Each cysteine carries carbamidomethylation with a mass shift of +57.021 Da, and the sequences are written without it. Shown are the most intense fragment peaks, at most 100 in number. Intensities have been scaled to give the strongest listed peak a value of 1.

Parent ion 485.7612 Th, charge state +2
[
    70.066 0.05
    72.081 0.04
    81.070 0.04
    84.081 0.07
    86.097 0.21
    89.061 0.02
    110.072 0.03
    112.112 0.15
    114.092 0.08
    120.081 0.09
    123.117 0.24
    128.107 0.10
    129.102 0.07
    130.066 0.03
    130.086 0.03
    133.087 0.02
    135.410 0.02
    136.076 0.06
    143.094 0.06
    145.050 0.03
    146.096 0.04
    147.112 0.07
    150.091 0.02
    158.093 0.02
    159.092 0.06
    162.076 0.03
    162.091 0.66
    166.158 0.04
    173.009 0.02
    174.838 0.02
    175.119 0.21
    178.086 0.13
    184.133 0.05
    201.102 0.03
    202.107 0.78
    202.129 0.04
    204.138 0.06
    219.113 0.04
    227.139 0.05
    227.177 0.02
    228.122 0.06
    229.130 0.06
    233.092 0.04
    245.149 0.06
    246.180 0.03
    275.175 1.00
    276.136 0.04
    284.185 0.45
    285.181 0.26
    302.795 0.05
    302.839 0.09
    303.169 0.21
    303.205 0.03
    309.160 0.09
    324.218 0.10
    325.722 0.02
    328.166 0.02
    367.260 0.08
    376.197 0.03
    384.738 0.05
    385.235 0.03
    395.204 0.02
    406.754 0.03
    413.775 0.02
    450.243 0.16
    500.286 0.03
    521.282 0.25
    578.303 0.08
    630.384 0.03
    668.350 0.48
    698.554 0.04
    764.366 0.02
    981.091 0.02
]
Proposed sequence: [Delta:H(2)C(2)]-LYFAGFAR
P(correct): 90%
Other candidates: none close
Theoretical neutral mass: 969.5072 Da | Precursor mass error: +0.6 ppm | Explained intensity: 39% | Bonds covered: 5 of 7 | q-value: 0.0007
What each peak is:
* 175.12 = y1
* 668.35 = y6
* 303.17 = b2
* 450.24 = b3
* 521.28 = b4
* 578.30 = b5
* 158.09 = y1-NH3
* 229.13 = y2-NH3
* 376.20 = y3-NH3
* 112.11 = a1
* 275.18 = a2
* 276.14 = internal-FAG
* 86.10 = L/I immonium
* 120.08 = F immonium
* 136.08 = Y immonium

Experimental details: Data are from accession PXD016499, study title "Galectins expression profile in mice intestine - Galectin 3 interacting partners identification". Sample origin: Mus musculus. Recorded for this sample: strain: C57BL/6; material: jejunum enterocytes. Proteolysis was carried out with trypsin. Note that fragmentation was by HCD.